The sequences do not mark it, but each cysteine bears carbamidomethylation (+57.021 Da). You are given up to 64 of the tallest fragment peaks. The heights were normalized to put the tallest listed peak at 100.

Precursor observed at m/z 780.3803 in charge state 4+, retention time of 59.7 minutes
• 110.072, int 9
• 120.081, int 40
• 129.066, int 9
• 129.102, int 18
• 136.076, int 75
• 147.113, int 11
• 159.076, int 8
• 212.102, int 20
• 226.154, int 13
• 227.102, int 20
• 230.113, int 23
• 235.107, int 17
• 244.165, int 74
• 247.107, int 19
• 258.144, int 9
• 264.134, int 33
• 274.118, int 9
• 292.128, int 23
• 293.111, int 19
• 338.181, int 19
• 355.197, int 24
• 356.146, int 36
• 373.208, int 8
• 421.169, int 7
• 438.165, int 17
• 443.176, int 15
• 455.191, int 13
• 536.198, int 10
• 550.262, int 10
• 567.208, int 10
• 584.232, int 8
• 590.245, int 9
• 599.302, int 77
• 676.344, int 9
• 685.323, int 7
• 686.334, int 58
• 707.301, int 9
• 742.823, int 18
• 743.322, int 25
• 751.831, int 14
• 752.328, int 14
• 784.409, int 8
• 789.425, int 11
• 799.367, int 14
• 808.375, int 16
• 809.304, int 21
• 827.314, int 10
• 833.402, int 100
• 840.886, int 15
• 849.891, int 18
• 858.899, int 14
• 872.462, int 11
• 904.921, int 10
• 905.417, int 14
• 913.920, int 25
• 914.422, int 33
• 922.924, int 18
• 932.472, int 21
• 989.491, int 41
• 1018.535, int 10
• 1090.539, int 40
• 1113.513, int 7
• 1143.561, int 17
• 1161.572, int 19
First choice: QYYEQDPELHQALTQIATGVFSPEEPK (99%)
Theoretical neutral mass: 3117.4931 Da
Cleavages seen: 18 of 26
Measured neutral mass: 3117.492 Da
Labelled peaks:
• 110.072, int 9 [Imm-H]
• 120.081, int 40 [Imm-F]
• 129.066, int 9 [unassigned]
• 129.102, int 18 [y1-H2O]
• 136.076, int 75 [Imm-Y]
• 147.113, int 11 [y1]
• 159.076, int 8 [int. TG]
• 212.102, int 20 [int. TQ-H2O]
• 226.154, int 13 [y2-H2O]
• 227.102, int 20 [int. PE]
• 230.113, int 23 [int. TQ]
• 235.107, int 17 [int. FS]
• 244.165, int 74 [y2]
• 247.107, int 19 [unassigned]
• 258.144, int 9 [int. TGV]
• 264.134, int 33 [a2]
• 274.118, int 9 [b2-H2O]
• 292.128, int 23 [b2]
• 293.111, int 19 [int. YE]
• 338.181, int 19 [unassigned]
• 355.197, int 24 [y3-H2O]
• 356.146, int 36 [int. PEE]
• 373.208, int 8 [y3]
• 421.169, int 7 [int. YEQ]
• 438.165, int 17 [b3-NH3]
• 443.176, int 15 [int. SPEE]
• 455.191, int 13 [b3]
• 536.198, int 10 [int. YEQD]
• 550.262, int 10 [unassigned]
• 567.208, int 10 [b4-NH3]
• 584.232, int 8 [b4]
• 590.245, int 9 [unassigned]
• 599.302, int 77 [y5]
• 676.344, int 9 [int. PELHQA]
• 685.323, int 7 [unassigned]
• 686.334, int 58 [y6]
• 707.301, int 9 [b11-H2O 2+]
• 742.823, int 18 [b12-H2O 2+]
• 743.322, int 25 [b12-NH3 2+]
• 751.831, int 14 [b12 2+]
• 752.328, int 14 [b12 2+ M+1]
• 784.409, int 8 [unassigned]
• 789.425, int 11 [unassigned]
• 799.367, int 14 [b13-H2O 2+]
• 808.375, int 16 [b13 2+]
• 809.304, int 21 [b6-H2O]
• 827.314, int 10 [b6]
• 833.402, int 100 [y7]
• 840.886, int 15 [unassigned]
• 849.891, int 18 [b14-H2O 2+]
• 858.899, int 14 [b14 2+]
• 872.462, int 11 [unassigned]
• 904.921, int 10 [unassigned]
• 905.417, int 14 [unassigned]
• 913.920, int 25 [b15-H2O 2+]
• 914.422, int 33 [b15-H2O 2+ M+1]
• 922.924, int 18 [b15 2+]
• 932.472, int 21 [y8]
• 989.491, int 41 [y9]
• 1018.535, int 10 [unassigned]
• 1090.539, int 40 [y10]
• 1113.513, int 7 [unassigned]
• 1143.561, int 17 [b20 2+]
• 1161.572, int 19 [y11]

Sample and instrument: Digestion of the proteins employed trypsin. Instrument and fragmentation method: Q Exactive, HCD.